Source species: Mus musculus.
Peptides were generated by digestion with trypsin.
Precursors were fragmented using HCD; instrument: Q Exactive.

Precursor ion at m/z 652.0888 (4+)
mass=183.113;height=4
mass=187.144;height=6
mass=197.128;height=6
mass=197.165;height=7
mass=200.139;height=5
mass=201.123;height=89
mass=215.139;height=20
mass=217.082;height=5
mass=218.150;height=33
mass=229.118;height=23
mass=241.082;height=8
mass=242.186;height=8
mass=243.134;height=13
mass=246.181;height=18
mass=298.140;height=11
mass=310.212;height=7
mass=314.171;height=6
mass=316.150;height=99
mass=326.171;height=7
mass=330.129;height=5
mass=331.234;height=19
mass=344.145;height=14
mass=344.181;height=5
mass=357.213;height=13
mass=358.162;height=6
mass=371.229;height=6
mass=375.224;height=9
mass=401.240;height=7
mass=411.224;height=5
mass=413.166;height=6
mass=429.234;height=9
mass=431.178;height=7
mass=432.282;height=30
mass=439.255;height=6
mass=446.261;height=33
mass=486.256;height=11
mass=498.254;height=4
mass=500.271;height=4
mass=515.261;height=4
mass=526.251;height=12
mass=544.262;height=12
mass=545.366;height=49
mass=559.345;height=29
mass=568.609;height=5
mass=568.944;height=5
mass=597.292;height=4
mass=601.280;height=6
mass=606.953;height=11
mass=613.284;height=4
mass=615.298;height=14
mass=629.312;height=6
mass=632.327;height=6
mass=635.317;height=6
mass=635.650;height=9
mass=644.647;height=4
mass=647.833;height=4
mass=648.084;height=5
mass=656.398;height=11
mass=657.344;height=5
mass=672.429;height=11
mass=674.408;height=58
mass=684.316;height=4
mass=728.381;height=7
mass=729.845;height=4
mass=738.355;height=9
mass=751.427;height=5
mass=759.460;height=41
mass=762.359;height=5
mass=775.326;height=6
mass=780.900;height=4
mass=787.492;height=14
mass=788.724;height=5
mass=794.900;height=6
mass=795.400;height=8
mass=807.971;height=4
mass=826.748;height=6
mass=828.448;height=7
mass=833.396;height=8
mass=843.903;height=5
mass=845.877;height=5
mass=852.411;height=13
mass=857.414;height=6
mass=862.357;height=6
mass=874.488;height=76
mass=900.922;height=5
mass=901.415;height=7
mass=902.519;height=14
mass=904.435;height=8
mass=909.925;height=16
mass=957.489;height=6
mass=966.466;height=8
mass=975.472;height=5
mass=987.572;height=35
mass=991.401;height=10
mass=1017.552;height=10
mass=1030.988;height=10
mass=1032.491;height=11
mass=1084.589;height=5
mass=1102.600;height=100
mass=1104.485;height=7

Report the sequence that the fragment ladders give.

The precursor ion (m/z 652.0888, charge 4+) has a neutral mass of 2604.326 Da.

y series from the C-terminal end, starting value H2O + H+ (19.018):
y2 218.150: +199.132 = a gap that fits A + K (order open)
y3 331.234: +113.084 = L/I
y4 432.282: +101.048 = T
y5 545.366: +113.084 = L/I
y6 674.408: +129.042 = E
y7 787.492: +113.084 = L/I
y8 902.519: +115.027 = D
y9 1017.552: +115.033 = D
Intact peptide (MH+) less the final y ion: 1587.78 = an unassigned stretch

Start at 1.007 (a proton) and follow the b series from the N-terminus:
b2 242.186: +241.179 = a gap that fits K + L/I (order open)
b3 371.229: +129.043 = E
b4 486.256: +115.027 = D
b5 615.298: +129.042 = E
b6 775.326: +160.028 = C(+57.02)
b7 862.357: +87.031 = S
b8 991.401: +129.044 = E
b9 1104.485: +113.084 = L/I

Joining the ladders at b 1104.485 and y 1017.552: 484.30 = an unassigned stretch

Reading, N- to C-terminus: <gap 241.179>EDEC[Carbamidomethyl]SEL<gap 484.30>DDLELTL<gap 199.132> (unresolved stretches are given as masses). Leu and Ile weigh the same, so both are written L.

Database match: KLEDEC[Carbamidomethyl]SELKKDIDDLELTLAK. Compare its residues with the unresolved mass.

241.179 Da is KL, whose residues add up to 241.179.
484.30 Da is KKDI, whose residues add up to 484.301.
199.132 Da is AK, whose residues add up to 199.132.
Whole peptide: calculated 2604.320 Da, measured 2604.326.

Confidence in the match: 0.99
Peak annotations:
  200.139 y2-H2O
  201.123 y2-NH3
  218.150 y2
  242.186 b2
  326.171 int ELT-H2O
  331.234 y3
  344.145 int DID
  344.181 int ELT
  357.213 int KDI
  358.162 int LED
  371.229 b3
  432.282 y4
  486.256 b4
  500.271 y9-H2O++
  545.366 y5
  568.609 b14+++
  568.944 b14+++ isotope
  597.292 b5-H2O
  606.953 b15+++
  615.298 b5
  644.647 b16+++
  647.833 p-NH3++++
  648.084 p-NH3++++ isotope
  656.398 y6-H2O
  674.408 y6
  729.845 b12-NH3++
  738.355 b12++
  751.427 y13++
  775.326 b6
  787.492 y7
  788.724 y20+++
  794.900 b13++
  795.400 b13++ isotope
  807.971 y14++
  843.903 b14-NH3++
  852.411 b14++
  862.357 b7
  900.922 b15-H2O++
  901.415 b15-NH3++
  902.519 y8
  909.925 b15++
  966.466 b16++
  991.401 b8
  1017.552 y9
  1030.988 b17++
  1104.485 b9
Likely interfering peptide: SLDLDSIIAEVK [z=2] - y2 246.181, b3 316.150, y3 375.224, b4 429.234, y4 446.261, b5 544.262, y5 559.345, y6 672.429, y7 759.460, y8 874.488, y9 987.572, y10 1102.600